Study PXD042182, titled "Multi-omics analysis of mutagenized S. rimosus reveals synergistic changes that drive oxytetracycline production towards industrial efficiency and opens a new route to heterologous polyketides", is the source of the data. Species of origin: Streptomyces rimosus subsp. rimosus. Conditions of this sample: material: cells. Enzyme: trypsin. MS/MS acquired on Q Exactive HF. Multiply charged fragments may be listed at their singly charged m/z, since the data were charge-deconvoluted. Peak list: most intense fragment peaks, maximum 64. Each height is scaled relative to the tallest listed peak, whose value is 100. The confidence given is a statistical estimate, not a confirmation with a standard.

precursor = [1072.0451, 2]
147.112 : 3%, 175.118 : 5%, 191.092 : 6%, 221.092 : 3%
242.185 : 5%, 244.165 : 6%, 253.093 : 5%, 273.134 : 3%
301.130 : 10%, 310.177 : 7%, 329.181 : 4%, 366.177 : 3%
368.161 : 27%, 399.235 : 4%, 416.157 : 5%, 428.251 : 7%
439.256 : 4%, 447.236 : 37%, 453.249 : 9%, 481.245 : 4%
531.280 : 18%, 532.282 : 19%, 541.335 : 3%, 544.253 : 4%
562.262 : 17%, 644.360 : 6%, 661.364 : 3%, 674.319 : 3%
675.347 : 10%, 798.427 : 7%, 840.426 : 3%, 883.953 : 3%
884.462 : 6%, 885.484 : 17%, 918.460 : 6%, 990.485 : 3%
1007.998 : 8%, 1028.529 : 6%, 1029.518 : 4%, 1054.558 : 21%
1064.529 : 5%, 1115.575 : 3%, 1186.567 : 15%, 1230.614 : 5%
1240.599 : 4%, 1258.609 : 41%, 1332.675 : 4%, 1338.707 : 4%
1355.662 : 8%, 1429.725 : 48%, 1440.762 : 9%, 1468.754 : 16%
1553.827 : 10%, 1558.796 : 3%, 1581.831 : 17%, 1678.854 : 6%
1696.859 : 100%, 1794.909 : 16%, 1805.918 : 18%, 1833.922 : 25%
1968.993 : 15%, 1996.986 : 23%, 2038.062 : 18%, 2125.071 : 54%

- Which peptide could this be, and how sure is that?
  RLEVYHTETEPIIDHYK [0.99]

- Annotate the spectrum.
  - y1+, 147.112
- y2+, 310.177
- y3+, 447.236
- y4+, 562.262
- y5+, 675.347
- y7+, 885.484
- y9+, 1115.575
- b3+, 399.235
- b5+, 661.364
- b6+, 798.427
- b10+, 1258.609
- b11+, 1355.662
- b12+, 1468.754
- b13+, 1581.831
- b14+, 1696.859
- b15+, 1833.922
- b16+, 1996.986
- y4-H2O+, 544.253
- b10-H2O+, 1240.599
- b14-H2O+, 1678.854
- b14-NH3++, 840.426
- b16-NH3++, 990.485
- a10+, 1230.614
- a13+, 1553.827
- a15+, 1805.918
- a16+, 1968.993
- internal-DH, 253.093
- internal-YH-CO, 273.134
- internal-YH, 301.130
- internal-IDH, 366.177
- internal-DHY, 416.157
- internal-PIID, 439.256

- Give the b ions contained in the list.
  b3, b5, b6, b10, b11, b12, b13, b14, b15 and b16.

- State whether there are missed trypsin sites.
  Missed sites: 1, after R1.

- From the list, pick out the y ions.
  y1, y2, y3, y4, y5, y7 and y9.

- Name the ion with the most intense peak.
  You are looking at b14+ at m/z 1696.859, which corresponds to the first 14 residues (RLEVYHTETEPIID), charge 1+.